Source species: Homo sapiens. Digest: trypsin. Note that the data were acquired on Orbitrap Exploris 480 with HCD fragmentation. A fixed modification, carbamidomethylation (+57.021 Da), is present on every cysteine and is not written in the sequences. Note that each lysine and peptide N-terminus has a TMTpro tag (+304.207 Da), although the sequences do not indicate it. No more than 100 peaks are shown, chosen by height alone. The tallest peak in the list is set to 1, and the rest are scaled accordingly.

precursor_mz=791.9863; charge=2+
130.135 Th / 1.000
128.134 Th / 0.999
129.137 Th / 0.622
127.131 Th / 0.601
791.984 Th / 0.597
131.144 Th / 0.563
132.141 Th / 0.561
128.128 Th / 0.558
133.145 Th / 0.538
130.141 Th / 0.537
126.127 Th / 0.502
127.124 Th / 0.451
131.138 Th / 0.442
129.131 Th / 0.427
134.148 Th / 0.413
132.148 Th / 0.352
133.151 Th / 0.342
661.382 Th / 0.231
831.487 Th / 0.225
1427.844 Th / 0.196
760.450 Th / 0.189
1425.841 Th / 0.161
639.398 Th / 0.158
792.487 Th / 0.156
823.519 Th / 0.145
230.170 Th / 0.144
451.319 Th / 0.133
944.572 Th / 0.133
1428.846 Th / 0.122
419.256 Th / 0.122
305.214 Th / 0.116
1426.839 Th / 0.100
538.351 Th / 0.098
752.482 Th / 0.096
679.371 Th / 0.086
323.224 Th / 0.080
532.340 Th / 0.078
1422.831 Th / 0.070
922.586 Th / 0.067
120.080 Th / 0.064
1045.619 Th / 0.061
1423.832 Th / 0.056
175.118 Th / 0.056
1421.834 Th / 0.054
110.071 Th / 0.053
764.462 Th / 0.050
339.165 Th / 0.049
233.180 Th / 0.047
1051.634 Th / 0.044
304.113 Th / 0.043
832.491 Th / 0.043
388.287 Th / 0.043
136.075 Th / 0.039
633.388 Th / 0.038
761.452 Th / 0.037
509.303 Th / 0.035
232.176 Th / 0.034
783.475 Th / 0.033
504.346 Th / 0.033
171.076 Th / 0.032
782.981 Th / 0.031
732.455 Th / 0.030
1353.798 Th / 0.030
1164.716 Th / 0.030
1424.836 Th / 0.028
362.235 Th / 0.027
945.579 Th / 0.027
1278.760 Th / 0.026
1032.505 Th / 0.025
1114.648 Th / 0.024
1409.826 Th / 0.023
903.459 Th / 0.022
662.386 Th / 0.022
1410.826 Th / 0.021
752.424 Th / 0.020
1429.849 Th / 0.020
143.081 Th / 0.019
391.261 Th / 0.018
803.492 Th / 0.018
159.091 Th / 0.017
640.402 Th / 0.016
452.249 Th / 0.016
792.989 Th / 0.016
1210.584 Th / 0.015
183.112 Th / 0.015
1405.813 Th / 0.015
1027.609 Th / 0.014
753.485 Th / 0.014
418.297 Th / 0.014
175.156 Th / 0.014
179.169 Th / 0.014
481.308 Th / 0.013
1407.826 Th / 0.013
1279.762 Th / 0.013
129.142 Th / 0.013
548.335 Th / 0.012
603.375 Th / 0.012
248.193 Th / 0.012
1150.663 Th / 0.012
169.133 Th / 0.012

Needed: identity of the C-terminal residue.
Lysine, i.e. K.

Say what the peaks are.
451.319 is y1 +K | 538.351 is y2 +S | 639.398 is y3 +T | 752.482 is y4 +L | 823.519 is y5 +A | 922.586 is y6 +V | 1051.634 is y7 +Q[Deamidated] | 1164.716 is y8 +L | 419.256 is b1 +N | 532.340 is b2 +L | 661.382 is b3 +Q[Deamidated] | 760.450 is b4 +V | 831.487 is b5 +A | 944.572 is b6 +L | 1045.619 is b7 +T | 1027.609 is b7-H2O | 1114.648 is b8-H2O | 391.261 is a1 | 504.346 is a2 | 633.388 is a3 | 732.455 is a4 | 803.492 is a5 | 782.981 is precursor-H2O++ | 783.475 is precursor-NH3++ | 791.984 is precursor++ | 305.214 is intact tag | 126.127 is tag reporter | 127.124 is tag reporter | 127.131 is tag reporter | 128.128 is tag reporter | 128.134 is tag reporter | 129.131 is tag reporter | 129.137 is tag reporter | 129.142 is tag reporter | 130.135 is tag reporter | 130.141 is tag reporter | 131.138 is tag reporter | 131.144 is tag reporter | 132.141 is tag reporter | 132.148 is tag reporter | 133.145 is tag reporter | 133.151 is tag reporter | 134.148 is tag reporter | 640.402 is y3 M+1 | 662.386 is b3 M+1 | 753.485 is y4 M+1 | 761.452 is b4 M+1 | 792.487 is precursor++ M+1 | 792.989 is precursor++ M+2 | 832.491 is b5 M+1 | 945.579 is b6 M+1

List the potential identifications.
1. NLQ[Deamidated]VALTSK: very strong, 99%